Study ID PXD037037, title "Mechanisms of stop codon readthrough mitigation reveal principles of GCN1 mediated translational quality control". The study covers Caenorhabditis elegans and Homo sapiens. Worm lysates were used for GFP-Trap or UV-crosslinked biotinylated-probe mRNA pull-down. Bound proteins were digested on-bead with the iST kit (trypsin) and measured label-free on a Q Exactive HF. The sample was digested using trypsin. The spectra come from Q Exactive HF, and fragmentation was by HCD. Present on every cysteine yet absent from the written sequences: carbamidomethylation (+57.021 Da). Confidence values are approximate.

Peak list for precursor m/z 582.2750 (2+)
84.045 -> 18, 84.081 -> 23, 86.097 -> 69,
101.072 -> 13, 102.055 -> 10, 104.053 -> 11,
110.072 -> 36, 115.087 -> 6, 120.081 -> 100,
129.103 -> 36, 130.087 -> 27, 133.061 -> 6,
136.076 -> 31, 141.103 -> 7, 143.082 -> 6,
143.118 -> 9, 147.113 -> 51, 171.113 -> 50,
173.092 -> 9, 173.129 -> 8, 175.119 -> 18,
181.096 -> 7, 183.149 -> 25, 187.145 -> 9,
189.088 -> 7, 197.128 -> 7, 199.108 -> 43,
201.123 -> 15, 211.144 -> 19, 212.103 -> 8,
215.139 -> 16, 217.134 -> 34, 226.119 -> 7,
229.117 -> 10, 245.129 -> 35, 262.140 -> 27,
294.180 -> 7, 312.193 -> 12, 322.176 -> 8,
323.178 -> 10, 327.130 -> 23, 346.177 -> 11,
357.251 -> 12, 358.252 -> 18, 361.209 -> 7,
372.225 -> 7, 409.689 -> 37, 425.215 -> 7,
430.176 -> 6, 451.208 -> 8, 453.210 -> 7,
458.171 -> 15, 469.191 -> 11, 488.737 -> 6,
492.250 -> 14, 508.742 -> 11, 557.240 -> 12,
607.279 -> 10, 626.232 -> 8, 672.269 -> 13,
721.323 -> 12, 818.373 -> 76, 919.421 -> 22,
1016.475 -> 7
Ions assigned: y(1) 147.113 | y(2) 262.140 | y(3) 361.209 | y(4) 492.250 | y(5) 607.279 | y(6) 721.323 | y(7) 818.373 | y(7)^2 409.689 | y(8) 919.421 | y(9) 1016.475 | y(9)^2 508.742 | b(2) 245.129 | b(3) 346.177 | y(1)-H2O 129.103 | y(1)-NH3 130.087 | y(8)-H2O^2 451.208 | b(4)-H2O 425.215 | a(2) 217.134 | PT-CO internal 171.113 | PT-H2O internal 181.096 | PT internal 199.108 | PN internal 212.103 | PND internal 327.130 | PNDM internal 458.171 | PNDMV internal 557.240 | PNDMVD internal 672.269 | imm(K-NH3) 84.081 | imm(M) 104.053 | imm(F) 120.081
What it could be:
  FPTPNDMVDK, 99%
Modifications: none | Monoisotopic mass: 1162.5329 Da | Intensity explained: 61% | Cleavages seen: 9 of 9 | Protein: Glucosidase II subunit alpha (aagr-3, Q20239) | Neutral mass: 1162.535 Da | Residues whose order the peaks leave open: none